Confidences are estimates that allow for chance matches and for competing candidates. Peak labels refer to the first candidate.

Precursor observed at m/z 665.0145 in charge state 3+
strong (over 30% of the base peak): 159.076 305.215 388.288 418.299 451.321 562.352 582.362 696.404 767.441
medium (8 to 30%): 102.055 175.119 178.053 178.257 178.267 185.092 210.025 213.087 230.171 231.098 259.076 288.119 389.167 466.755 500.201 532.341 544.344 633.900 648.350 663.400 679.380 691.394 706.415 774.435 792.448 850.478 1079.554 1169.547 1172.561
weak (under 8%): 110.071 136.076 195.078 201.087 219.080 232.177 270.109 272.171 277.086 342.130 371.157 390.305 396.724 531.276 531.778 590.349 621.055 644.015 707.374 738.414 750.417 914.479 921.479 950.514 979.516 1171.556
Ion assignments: 451.321 y1, 582.362 y2, 696.404 y3, 767.441 y4, 914.479 y5, 738.414 y7++, 159.076 b2, 288.119 b3, 389.167 b4, 950.514 b6, 1079.554 b7, 679.380 y3-NH3, 750.417 y4-NH3, 850.478 y5-CH4SO, 979.516 y6-CH4SO, 706.415 y7-CH4SO++, 270.109 b3-H2O, 371.157 b4-H2O, 500.201 b5-H2O, 466.755 b6-H2O++, 531.276 b7-H2O++, 663.400 internal TEK[TMTpro], 691.394 internal EK[TMTpro]E, 792.448 internal ETEK[TMTpro], 102.055 imm. E, 305.215 tag ion, 531.778 b7-H2O++ iso1
Hits:
- SAETEK[TMTpro]EM[Oxidation]ANMK[TMTpro] | confident, 99%
Mods: a TMTpro tag on K6, oxidation on M8 and a TMTpro tag on K12
Error: +3.2 ppm
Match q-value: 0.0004
Neutral mass: 1992.022 Da

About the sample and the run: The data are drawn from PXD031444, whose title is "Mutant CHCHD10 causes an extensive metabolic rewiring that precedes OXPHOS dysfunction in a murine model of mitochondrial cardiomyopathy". In terms of species, the sample is from Mus musculus. Experimental condition: material: heart. Protease for the digest: trypsin. MS2 spectra: HCD, acquired on Orbitrap Fusion Lumos.